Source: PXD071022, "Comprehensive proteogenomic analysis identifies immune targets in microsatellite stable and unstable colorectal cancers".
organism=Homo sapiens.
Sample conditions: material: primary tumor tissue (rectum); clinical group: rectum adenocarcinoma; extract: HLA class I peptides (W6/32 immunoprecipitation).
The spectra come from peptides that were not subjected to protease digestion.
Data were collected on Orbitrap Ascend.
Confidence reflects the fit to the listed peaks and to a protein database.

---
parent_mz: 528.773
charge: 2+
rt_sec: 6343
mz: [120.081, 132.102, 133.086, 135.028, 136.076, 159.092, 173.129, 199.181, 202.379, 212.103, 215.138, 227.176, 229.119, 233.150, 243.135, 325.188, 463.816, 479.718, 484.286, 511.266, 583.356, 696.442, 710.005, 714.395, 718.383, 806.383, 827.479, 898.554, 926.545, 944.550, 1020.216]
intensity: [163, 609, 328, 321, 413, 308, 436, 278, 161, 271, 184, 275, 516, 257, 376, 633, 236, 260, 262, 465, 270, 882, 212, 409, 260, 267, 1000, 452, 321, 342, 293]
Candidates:
  NPLWPDTTL	secure
Mods: none | Elemental formula: C49H73N11O15 | Monoisotopic mass: 1055.5288 Da | Explained intensity: 26% | Bond coverage: 5 of 8 | Species: Homo sapiens
Marked peaks:
mz,ion
132.10,y1
159.09,immonium W
212.10,b2
215.14,y2-H2O
233.15,y2
325.19,b3
511.27,b4
806.38,b7-H2O